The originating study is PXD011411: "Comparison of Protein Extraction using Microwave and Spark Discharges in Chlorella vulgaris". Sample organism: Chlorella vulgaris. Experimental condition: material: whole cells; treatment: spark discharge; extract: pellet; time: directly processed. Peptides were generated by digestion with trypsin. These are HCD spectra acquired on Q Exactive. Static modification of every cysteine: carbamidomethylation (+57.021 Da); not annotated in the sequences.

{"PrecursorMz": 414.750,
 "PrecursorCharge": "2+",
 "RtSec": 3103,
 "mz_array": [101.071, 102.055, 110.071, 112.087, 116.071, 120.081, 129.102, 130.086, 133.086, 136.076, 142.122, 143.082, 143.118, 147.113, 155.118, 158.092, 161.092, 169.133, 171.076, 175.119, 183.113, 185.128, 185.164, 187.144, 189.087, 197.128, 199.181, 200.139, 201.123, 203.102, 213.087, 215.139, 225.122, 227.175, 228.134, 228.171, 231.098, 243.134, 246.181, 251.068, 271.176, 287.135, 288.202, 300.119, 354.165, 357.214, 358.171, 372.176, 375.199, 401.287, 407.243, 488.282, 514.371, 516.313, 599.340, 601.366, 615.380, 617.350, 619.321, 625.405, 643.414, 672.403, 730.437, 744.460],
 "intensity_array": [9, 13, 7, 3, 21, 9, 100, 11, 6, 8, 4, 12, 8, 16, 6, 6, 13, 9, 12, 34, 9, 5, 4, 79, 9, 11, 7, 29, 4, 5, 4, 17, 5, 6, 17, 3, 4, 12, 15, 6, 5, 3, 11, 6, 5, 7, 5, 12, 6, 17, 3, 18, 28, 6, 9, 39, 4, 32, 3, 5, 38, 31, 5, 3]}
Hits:
1. QVAELLR (confidence 0.25)
2. QVLLEAR (confidence 0.20)
3. QVEALLR (confidence 0.15)
Another sequence also explains some of the peaks.
Neutral mass: 827.485 Da
Matched peaks (top candidate): y1 (175.12); y2 (288.20); y3 (401.29); y5 (601.37); b2 (228.13); y1-NH3 (158.09); a1 (101.07); a2 (200.14); a3 (271.18); imm E (102.06); imm R-NH3 (112.09)